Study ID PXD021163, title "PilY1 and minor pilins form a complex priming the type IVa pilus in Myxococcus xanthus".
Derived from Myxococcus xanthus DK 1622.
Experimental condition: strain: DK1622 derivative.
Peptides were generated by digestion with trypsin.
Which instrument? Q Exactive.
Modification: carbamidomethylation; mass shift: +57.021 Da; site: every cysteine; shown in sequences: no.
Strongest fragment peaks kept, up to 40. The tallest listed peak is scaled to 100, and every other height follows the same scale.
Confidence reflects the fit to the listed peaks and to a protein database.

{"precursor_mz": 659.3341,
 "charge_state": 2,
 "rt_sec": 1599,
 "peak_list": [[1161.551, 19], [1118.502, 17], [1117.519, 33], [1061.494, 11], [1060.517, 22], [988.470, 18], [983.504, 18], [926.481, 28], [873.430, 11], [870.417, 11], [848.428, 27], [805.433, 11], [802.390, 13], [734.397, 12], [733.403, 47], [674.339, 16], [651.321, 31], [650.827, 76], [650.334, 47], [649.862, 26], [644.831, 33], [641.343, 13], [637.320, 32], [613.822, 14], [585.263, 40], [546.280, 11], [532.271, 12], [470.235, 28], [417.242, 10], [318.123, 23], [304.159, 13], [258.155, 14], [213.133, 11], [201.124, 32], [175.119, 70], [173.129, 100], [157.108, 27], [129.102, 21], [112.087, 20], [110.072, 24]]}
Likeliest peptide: RTPDDTALICR (0.99)
Modified residues: only the fixed ones; Elemental formula: C53H92N18O19S; Error: +2.2 ppm; Explained intensity: 47%; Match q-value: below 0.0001; Organism: Myxococcus xanthus
Ion assignments:
m/z 112.087: imm. R-NH3
m/z 157.108: y_1-H2O
m/z 175.119: y_1
m/z 258.155: b_2
m/z 318.123: y_2-NH3
m/z 470.235: b_4
m/z 585.263: b_5
m/z 650.334: precursor-H2O^2+
m/z 650.827: precursor-NH3^2+
m/z 733.403: y_6
m/z 848.428: y_7
m/z 870.417: b_8
m/z 983.504: b_9
m/z 1060.517: y_9
m/z 1161.551: y_10